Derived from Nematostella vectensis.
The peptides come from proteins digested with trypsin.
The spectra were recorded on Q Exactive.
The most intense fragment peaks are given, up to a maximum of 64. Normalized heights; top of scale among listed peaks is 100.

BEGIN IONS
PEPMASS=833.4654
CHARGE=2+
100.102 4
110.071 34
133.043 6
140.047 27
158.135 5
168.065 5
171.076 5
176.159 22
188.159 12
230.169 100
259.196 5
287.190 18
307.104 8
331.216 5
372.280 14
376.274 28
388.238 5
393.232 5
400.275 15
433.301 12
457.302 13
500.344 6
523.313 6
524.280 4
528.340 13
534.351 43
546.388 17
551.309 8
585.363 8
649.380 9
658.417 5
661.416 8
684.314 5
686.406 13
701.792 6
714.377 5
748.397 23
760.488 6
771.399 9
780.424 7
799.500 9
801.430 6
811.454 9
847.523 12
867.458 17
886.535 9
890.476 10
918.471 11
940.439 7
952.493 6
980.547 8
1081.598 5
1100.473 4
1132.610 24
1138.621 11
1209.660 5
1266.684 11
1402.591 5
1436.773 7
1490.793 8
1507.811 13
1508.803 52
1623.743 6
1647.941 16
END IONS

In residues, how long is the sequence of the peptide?
It has 13 residues.

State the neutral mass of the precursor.
The expression (m/z − 1.00728) × 2 evaluates to 1664.916 Da.

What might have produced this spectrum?
* [+229.1629]-GLGAGTLSMDTGK[+229.1629] | 0.99

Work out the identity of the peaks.
259.196 = a1+; 287.190 = b1+; 372.280 = a2+; 376.274 = y1+; 400.275 = b2+; 433.301 = y2+; 457.302 = b3+; 500.344 = a4+; 528.340 = b4+; 534.351 = y3+; 585.363 = b5+; 649.380 = y4+; 658.417 = a6+; 686.406 = b6+; 780.424 = y5+; 799.500 = b7+; 867.458 = y6+; 886.535 = b8+; 980.547 = y7+; 1081.598 = y8+; 1132.610 = b10+; 1138.621 = y9+; 1209.660 = y10+; 1266.684 = y11+

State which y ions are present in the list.
y1, y2, y3, y4, y5, y6, y7, y8, y9, y10 and y11.